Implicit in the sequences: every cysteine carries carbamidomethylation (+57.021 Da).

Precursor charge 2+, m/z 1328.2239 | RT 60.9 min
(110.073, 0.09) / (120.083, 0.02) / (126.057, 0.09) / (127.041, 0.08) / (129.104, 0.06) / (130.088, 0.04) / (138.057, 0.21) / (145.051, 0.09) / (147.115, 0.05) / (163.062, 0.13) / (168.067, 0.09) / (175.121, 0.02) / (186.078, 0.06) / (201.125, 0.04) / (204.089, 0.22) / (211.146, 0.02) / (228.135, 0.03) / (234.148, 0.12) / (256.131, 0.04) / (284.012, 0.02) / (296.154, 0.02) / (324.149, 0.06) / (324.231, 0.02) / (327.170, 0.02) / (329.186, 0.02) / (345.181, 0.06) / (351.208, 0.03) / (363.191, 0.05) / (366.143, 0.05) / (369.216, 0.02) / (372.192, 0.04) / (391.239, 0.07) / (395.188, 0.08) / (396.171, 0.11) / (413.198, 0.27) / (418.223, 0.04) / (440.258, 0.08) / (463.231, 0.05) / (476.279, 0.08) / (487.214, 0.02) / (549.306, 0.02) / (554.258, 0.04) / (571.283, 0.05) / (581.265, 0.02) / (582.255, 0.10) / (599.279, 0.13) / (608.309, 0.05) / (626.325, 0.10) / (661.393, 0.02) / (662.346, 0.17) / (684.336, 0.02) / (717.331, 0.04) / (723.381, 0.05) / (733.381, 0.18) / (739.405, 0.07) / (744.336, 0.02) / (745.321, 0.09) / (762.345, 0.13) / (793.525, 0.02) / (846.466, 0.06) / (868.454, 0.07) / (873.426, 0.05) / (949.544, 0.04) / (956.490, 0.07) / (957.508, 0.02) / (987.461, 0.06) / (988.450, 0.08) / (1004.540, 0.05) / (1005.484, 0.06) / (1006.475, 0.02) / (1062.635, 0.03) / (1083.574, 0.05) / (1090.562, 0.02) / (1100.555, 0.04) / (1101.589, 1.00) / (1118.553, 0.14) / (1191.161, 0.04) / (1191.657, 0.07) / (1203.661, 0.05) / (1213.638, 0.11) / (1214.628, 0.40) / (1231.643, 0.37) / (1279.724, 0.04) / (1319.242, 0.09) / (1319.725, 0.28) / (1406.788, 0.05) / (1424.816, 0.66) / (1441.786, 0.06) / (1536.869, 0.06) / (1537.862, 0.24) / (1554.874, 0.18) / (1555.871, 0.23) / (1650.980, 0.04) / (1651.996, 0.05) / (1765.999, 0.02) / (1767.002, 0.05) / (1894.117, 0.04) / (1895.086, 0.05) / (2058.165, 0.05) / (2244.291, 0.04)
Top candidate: QFHWYKDLLPLLPGTIAGEIESK
Posterior probability: 0.99
Modified residues: none
Theoretical neutral mass: 2654.4108 Da
Explained intensity: 69%
Source protein: Integrin beta-8 (ITGB8, P26012)
Position in protein: 347-369
Observed mass: 2654.433 Da
Order not shown by the fragments: Q1-H3, P10-L11, G14-T15, G18-E19
Fragment matches: {"1101.589": "y11+", "1424.816": "y14+", "1214.628": "b9-NH3+", "1231.643": "b9+", "1319.725": "p-NH3++", "413.198": "b3+", "1555.871": "b12+ isotope", "1554.874": "b12+", "733.381": "y7+", "662.346": "y6+", "1118.553": "b8+", "599.279": "b4+", "762.345": "b5+", "234.148": "y2+", "1213.638": "b9-H2O+", "396.171": "b3-NH3+", "582.255": "b4-NH3+", "110.073": "imm H", "745.321": "b5-NH3+", "988.450": "b7-NH3+", "476.279": "y4+", "395.188": "b3-H2O+", "440.258": "internal-PGTIA", "324.149": "internal-HW", "345.181": "y3-H2O+", "1536.869": "b12-H2O+", "1441.786": "b11+", "129.104": "y1-H2O+", "846.466": "y8+", "1005.484": "b7+", "987.461": "b7-H2O+", "1651.996": "y16+ isotope", "1083.574": "y11-H2O+", "571.283": "a4+", "1004.540": "y10+", "147.115": "y1+", "873.426": "b6-NH3+", "363.191": "y3+", "1406.788": "y14-H2O+", "256.131": "internal-PGT", "1650.980": "y16+", "130.088": "y1-NH3+", "1100.555": "b8-H2O+", "1894.117": "y18+", "120.083": "imm F", "211.146": "internal-LP", "581.265": "b4-H2O+", "744.336": "b5-H2O+", "324.231": "internal-LLP", "1090.562": "a8+", "296.154": "internal-HW-CO", "1765.999": "y17+", "487.214": "internal-HWY", "369.216": "internal-LPGT"}

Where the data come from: Sampled organism(s): Homo sapiens. The digestion used trypsin. Fragmentation was done with HCD.